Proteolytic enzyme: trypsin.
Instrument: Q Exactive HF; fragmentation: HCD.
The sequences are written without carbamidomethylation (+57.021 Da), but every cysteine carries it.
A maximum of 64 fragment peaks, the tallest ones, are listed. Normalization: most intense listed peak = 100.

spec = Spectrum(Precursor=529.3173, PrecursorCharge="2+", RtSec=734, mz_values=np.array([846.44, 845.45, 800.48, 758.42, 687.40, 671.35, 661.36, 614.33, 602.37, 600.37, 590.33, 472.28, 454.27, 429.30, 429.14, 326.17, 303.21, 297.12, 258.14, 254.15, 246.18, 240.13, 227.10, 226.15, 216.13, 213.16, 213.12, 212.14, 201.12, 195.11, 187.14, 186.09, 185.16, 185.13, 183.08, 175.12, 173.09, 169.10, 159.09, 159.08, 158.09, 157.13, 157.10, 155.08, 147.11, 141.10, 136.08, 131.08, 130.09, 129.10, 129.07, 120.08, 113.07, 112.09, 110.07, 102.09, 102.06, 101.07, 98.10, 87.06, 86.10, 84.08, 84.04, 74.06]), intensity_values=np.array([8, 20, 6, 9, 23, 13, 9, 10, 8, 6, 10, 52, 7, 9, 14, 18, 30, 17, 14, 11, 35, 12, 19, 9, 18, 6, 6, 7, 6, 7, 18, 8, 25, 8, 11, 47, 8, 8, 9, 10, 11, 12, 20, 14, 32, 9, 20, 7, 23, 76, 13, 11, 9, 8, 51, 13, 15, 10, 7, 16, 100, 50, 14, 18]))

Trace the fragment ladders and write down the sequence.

The 2+ precursor at m/z 529.3173 corresponds to a neutral mass of 1056.620 Da.

y series, read from the C-terminus, beginning at water plus a proton (19.018):
y1 147.11: +128.09 = K
y2 246.18: +99.07 = V
y4 472.28: +226.10 = tentatively E + P, order unknown
y5 600.37: +128.09 = K
y6 687.40: +87.03 = S
y7 800.48: +113.08 = L/I
Interval from the last y ion to the full peptide (MH+): 257.15 = tentatively E + K, or R + T, order unknown

From the N-terminus, the b series, with one proton (1.007) as its origin:
b? 157.10: +156.09 = tentatively R, or G + V, order unknown
b? 258.14: +101.04 = T

Result: [156.09]TLSK[226.10]VK, incomplete where a mass is shown. Any L could be I.

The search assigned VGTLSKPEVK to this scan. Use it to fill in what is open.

The gap of 156.09 is VG, calculated 156.090.
The gap of 226.10 is PE, calculated 226.095.
Peptide mass: 1056.618 Da (calculated).

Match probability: 99%
Ions assigned: 86.10 imm. L/I | 129.10 a(2) | 472.28 y(4) | 84.08 imm. K-NH3 | 246.18 y(2) | 147.11 y(1) | 130.09 y(1)-NH3 | 687.40 y(6) | 157.10 b(2) | 74.06 imm. T | 326.17 internal PEV | 102.06 imm. E | 258.14 b(3) | 84.04 imm. E-H2O | 240.13 b(3)-H2O | 454.27 y(4)-H2O | 800.48 y(7) | 600.37 y(5)